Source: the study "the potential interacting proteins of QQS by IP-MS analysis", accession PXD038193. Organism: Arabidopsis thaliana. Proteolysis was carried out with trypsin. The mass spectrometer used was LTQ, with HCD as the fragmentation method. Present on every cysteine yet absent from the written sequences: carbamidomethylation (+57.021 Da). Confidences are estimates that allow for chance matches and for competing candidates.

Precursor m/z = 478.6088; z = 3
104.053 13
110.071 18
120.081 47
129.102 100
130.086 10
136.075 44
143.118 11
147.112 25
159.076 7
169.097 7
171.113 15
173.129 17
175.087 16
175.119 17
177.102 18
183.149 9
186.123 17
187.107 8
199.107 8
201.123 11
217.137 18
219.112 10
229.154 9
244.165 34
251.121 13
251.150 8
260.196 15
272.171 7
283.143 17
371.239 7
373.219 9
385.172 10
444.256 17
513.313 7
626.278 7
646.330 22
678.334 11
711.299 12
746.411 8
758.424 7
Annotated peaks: [(129.10, "y1-H2O"), (244.17, "y2"), (147.11, "y1"), (110.07, "imm H"), (186.12, "b2"), (130.09, "y1-NH3"), (169.10, "b2-NH3")]
Rank 1: GKPTADVSAIHIPK
How sure: tentative, 60%